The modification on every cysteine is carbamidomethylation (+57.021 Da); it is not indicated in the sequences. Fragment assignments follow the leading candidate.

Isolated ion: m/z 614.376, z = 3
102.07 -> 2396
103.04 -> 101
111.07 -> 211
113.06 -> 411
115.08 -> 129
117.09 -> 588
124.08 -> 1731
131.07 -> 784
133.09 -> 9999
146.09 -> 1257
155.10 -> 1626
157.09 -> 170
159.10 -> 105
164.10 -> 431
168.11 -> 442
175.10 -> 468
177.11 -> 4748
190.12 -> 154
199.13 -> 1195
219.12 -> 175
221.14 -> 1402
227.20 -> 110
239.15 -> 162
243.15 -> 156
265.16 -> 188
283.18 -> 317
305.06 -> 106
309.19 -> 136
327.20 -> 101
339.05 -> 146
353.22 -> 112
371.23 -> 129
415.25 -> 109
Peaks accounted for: b(4) 371.23, b(4)-H2O 353.22
Sequence: SVLACVIVVSLRGALRK, low, 60%

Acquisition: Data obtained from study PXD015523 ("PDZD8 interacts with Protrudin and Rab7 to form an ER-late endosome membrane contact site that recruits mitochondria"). The sample is from Homo sapiens. The proteins underwent trypsin digestion. Acquisition instrument: Q Exactive Plus. Multiply charged fragments may be listed at their singly charged m/z, since the data were charge-deconvoluted.